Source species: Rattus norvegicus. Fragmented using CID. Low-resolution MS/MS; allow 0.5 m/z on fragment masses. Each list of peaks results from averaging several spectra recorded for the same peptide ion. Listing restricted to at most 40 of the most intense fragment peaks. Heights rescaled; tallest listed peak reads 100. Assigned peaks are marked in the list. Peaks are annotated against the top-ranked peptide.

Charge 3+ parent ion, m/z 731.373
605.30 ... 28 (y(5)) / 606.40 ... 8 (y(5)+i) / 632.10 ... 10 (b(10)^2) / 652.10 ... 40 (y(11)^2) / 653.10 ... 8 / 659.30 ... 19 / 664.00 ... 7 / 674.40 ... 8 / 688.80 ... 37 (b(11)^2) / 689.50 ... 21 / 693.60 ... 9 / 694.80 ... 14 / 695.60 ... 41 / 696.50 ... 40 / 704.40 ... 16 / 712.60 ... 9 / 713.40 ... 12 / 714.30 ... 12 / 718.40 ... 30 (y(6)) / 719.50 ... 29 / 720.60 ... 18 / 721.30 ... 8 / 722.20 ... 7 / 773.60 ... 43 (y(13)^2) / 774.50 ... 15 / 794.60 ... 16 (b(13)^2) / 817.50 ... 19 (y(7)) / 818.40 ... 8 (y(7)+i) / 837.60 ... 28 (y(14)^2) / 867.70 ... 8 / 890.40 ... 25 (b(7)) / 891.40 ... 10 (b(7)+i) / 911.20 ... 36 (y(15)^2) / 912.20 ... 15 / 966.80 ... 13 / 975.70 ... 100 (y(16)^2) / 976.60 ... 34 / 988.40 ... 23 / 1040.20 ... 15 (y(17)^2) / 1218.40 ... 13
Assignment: IEEFQSRPC[+57.0215]DIVIPTYPK, probability 0.99
Chemical formula: C99H154N24O30S
Bonds covered: 10 of 17
Species: Rattus norvegicus
Stretches of unproven order: S6-R7, P8-D10, P14-K18